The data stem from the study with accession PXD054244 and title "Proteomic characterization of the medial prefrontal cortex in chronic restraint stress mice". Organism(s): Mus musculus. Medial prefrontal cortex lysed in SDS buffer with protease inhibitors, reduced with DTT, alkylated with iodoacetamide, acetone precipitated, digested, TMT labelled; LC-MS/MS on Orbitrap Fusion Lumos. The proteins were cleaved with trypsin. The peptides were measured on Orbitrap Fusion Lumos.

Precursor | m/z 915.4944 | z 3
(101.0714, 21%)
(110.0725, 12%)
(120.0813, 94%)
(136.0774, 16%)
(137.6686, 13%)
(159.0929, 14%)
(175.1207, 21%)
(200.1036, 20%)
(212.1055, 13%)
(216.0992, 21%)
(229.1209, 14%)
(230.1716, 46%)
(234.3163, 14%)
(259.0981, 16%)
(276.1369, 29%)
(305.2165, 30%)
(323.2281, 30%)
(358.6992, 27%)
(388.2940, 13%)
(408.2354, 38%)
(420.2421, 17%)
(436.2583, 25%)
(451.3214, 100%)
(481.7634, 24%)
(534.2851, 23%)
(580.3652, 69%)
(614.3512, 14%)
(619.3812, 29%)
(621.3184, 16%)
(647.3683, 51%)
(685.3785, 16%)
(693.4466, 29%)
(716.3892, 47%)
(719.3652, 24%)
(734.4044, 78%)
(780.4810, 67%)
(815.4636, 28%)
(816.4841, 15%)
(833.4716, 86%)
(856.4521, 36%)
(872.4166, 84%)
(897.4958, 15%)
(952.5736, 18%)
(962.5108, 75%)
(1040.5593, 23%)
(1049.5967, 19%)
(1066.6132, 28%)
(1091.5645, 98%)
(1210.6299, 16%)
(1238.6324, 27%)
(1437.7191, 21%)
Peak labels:
mz,ion
451.3214,y1 +K(+304.21)
580.3652,y2 +E
693.4466,y3 +L
780.4810,y4 +S
952.5736,y6 +TA
1066.6132,y7 +N
420.2421,b1 +(+304.21)-D
534.2851,b2 +N
647.3683,b3 +I
734.4044,b4 +S
833.4716,b5 +V
962.5108,b6 +E
1091.5645,b7 +E
1238.6324,b8 +F
1437.7191,b10 +QA
1049.5967,y7-NH3
1040.5593,y16-H2O^2+
716.3892,b4-H2O
815.4636,b5-H2O
619.3812,a3
1210.6299,a8
200.1036,internal-QA
216.0992,internal-NT
229.1209,internal-VE
276.1369,internal-FQ
101.0714,imm Q
120.0813,imm F
305.2165,whole tag
Likeliest peptide: (+304.21)-DNISVEEFQAQINTASLEK(+304.21) (confidence 99%)
Chemical formula: C107[13C]14H196N26[15N]4O41
Matched intensity: 69%
Bonds covered: 15 of 18
From protein: Phosphatidylinositol 3,4,5-trisphosphate-dependent Rac exchanger 2 protein (Prex2, Q3LAC4)
Position in protein: 1414-1432
Taxon: Mus musculus
Measured neutral mass: 2743.461 Da
Residues the ladder does not order: Q9-A10, Q11-I12, T14-A15